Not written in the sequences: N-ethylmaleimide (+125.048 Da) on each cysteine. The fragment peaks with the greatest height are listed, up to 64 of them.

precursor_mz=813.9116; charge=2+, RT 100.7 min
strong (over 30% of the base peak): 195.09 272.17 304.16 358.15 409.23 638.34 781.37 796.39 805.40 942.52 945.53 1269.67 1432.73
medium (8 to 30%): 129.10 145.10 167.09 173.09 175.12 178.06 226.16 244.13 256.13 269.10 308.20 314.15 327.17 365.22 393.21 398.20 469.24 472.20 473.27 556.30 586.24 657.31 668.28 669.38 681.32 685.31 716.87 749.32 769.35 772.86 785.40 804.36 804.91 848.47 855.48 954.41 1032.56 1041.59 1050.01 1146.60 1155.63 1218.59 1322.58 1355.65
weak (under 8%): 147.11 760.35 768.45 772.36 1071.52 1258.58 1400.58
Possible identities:
#1 GHYNNVSSVLFHPR [very high]
PTMs: none | Chemical formula: C73H107N23O20 | Theoretical neutral mass: 1625.8063 Da | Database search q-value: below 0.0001 | From protein: Coatomer subunit alpha (alphaCOP, O77285) | Protein positions: 250-263 | Precursor neutral mass: 1625.809 Da | Stretches of unproven order: none
Interpreted peaks: 195.09 [b2], 942.52 [y8], 272.17 [y2], 1432.73 [y12], 1269.67 [y11], 358.15 [b3], 805.40 [parent-NH3 2+], 409.23 [y3], 1041.59 [y9], 1155.63 [y10], 175.12 [y1], 685.31 [b6], 556.30 [y4], 716.87 [y12 2+], 855.48 [y7], 669.38 [y5], 167.09 [a2], 586.24 [b5], 804.91 [parent-H2O 2+], 1355.65 [b12], 668.28 [b6-NH3], 785.40 [y13 2+], 657.31 [a6], 1218.59 [b11], 472.20 [b4], 768.45 [y6], 1071.52 [b10]

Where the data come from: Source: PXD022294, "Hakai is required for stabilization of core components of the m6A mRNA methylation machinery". The sample originates from Drosophila melanogaster. Digested with trypsin. Instrument and fragmentation method: Q Exactive Plus, HCD.